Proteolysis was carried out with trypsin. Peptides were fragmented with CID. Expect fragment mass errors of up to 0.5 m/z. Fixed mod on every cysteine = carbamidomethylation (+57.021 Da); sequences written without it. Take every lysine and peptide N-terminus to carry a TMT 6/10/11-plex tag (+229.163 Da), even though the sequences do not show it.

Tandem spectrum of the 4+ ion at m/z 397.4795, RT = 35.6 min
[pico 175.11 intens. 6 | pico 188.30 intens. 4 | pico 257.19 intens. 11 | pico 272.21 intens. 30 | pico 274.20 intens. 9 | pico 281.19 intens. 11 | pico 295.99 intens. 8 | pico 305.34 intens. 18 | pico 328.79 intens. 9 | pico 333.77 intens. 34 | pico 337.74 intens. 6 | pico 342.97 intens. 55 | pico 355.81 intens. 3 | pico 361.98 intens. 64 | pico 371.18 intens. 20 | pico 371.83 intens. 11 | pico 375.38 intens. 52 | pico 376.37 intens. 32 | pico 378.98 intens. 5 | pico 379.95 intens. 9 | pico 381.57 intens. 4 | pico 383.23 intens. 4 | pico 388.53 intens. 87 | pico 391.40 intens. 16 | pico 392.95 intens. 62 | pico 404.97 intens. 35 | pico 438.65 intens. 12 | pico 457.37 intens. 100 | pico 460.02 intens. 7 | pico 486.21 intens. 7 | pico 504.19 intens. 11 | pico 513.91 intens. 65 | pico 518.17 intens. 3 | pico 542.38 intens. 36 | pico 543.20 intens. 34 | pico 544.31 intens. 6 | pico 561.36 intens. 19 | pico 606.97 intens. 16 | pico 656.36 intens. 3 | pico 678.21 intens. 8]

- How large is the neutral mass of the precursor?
  M = (m/z − 1.00728) × 4 = 1585.889 Da.

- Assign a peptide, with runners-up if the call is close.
  RNHLYLGETVR
Confidence in the match: 0.99

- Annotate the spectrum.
  175.11 = y1, 188.30 = y3++, 257.19 = y2-NH3, 272.21 = y5-H2O++, 274.20 = y2, 281.19 = y5++, 305.34 = b5+++, 328.79 = y6-H2O++, 337.74 = y6++, 342.97 = b6+++, 361.98 = b7+++, 375.38 = y3, 392.95 = precursor-H2O++++, 404.97 = b8+++, 438.65 = b9+++, 457.37 = b5++, 504.19 = y4, 513.91 = b6++, 542.38 = b7++, 561.36 = y5, 606.97 = b8++

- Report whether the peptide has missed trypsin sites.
  Number missed: 1, directly after R1.

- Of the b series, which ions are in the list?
  b5, b6, b7, b8 and b9.